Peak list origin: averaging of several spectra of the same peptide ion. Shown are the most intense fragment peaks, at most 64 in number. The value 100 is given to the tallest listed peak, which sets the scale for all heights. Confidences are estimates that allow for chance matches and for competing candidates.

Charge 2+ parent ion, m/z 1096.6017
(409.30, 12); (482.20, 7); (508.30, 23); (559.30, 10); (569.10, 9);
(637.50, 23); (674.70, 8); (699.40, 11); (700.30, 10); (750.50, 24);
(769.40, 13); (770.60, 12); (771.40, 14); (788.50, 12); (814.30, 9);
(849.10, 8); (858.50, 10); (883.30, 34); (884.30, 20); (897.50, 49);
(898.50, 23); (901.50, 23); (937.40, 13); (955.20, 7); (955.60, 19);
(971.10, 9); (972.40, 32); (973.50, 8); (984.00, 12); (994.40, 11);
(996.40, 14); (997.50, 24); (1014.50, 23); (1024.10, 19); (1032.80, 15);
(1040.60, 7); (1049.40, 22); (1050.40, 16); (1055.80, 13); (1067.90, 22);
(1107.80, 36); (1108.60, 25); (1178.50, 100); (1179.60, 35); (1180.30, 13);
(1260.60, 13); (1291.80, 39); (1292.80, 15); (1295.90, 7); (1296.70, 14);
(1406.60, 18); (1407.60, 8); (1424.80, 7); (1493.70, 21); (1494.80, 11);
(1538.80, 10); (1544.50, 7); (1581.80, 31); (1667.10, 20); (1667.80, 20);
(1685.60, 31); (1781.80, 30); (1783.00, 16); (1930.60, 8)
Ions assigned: 409.30: y3 +FSR | 750.50: y6 +LEV | 897.50: y7 +F | 1107.80: y9 +PI | 1178.50: y10 +A | 1291.80: y11 +L | 1406.60: y12 +D | 1493.70: y13 +S | 1667.80: y15 +SS | 1781.80: y16 +N | 699.40: b7 | 901.50: b9 +SD | 1014.50: b10 +L | 1295.90: b13 +API | 769.40: b8-NH3 | 883.30: b9-H2O | 996.40: b10-H2O | 997.50: b10-NH3 | 1424.80: b14-H2O | 1538.80: b15-NH3 | 508.30: y4 or b5-NH3 | 637.50: y5 or y11-H2O++ | 898.50: y7 iso1 | 1179.60: y10 iso1 | 1292.80: y11 iso1 | 1407.60: y12 iso1 | 1494.80: y13 iso1 | 1783.00: y16 iso1
Ranked matches:
* LLAINSSSDLAPIFLEVFSR, 0.99
Mods: none
Chemical formula: C101H162N24O30
Theoretical neutral mass: 2191.1889 Da
Bonds covered: 10 of 19
Stretches of unproven order: L1-I4, P12-I13, L15-V17, F18-R20

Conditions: The sample material stems from Schizosaccharomyces pombe. The technique used to fragment the peptides was CID. Fragments were measured at unit resolution, so match them within 0.5 m/z.